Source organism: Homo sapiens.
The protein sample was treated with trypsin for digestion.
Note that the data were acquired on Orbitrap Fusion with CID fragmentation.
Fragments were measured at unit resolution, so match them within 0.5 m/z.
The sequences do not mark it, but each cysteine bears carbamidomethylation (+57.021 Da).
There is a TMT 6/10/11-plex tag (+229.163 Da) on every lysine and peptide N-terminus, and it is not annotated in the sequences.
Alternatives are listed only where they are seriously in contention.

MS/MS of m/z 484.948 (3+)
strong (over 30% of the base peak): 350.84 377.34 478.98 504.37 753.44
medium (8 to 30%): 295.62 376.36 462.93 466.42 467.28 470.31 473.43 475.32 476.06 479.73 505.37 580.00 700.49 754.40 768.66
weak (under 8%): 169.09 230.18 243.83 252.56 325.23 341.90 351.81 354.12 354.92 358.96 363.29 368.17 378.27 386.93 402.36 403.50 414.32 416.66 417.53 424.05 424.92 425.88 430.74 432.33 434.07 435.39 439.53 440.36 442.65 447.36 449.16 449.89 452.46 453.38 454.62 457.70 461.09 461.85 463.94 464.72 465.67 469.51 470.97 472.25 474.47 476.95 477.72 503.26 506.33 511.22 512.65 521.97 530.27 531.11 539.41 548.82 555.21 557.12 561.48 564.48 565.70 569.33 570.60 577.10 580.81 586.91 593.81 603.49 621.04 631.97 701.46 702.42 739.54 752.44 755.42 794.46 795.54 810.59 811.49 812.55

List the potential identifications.
AFM[Oxidation]GTPVQK
Confidence: 95%
Next best: none close

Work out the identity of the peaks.
y1 = 376.36, y2 = 504.37, y3 = 603.49, y4 = 700.49, y4 2+ = 350.84, b5 = 753.44, b5 2+ = 377.34, b7 2+ = 475.32, b7-H2O 2+ = 466.42, precursor-H2O 3+ = 478.98, y2 isotope = 505.37, y4 isotope = 701.46, b5 isotope = 754.40

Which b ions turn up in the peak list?
b5 and b7.

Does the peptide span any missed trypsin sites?
No, none.